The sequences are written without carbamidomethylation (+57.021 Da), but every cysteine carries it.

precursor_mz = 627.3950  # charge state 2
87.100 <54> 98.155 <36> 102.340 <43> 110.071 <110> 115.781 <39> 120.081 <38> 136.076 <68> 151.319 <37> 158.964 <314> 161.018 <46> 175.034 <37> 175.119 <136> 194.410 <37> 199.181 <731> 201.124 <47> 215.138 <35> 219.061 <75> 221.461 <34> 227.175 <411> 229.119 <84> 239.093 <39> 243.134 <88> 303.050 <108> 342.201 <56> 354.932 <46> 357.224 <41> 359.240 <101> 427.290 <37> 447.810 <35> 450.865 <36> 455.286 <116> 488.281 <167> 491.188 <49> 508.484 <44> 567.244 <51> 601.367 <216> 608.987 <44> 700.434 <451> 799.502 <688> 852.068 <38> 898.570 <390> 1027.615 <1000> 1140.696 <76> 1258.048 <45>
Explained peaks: 175.12 -> y1, 359.24 -> y3, 488.28 -> y4, 601.37 -> y5, 700.43 -> y6, 799.50 -> y7, 898.57 -> y8, 1027.62 -> y9, 1140.70 -> y10, 227.18 -> b2, 455.29 -> b4, 199.18 -> a2, 427.29 -> a4, 201.12 -> internal EV-CO, 215.14 -> internal IE-CO, 229.12 -> internal EV, 243.13 -> internal IE, 342.20 -> internal IEV
What it could be:
  IIEVVVLEAIR, probability 99%
Calculated mass: 1252.7755 Da; Precursor error: -0.0 ppm; Matched intensity: 76%; Bond coverage: 9 of 10; Species: Candidatus Nitrosocaldus; Order not shown by the fragments: A9-I10

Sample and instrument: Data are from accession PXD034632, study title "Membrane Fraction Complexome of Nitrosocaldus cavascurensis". The biological material was derived from Candidatus Nitrosocaldus cavascurensis. Sample conditions: material: cell membrane fraction; medium: freshwater medium with 1 mM ammonium chloride and 1 mM pyruvate; setting: bioreactor batch culture at 68 °C, pH 7.0; extract: n-dodecyl-beta-D-maltoside solubilized membrane proteins, blue-native PAGE gel bands. Peptides were produced with trypsin as the protease. The mass spectrometer was Q Exactive HF. Where isotope peaks gave a fragment's charge, it was converted to its singly charged m/z.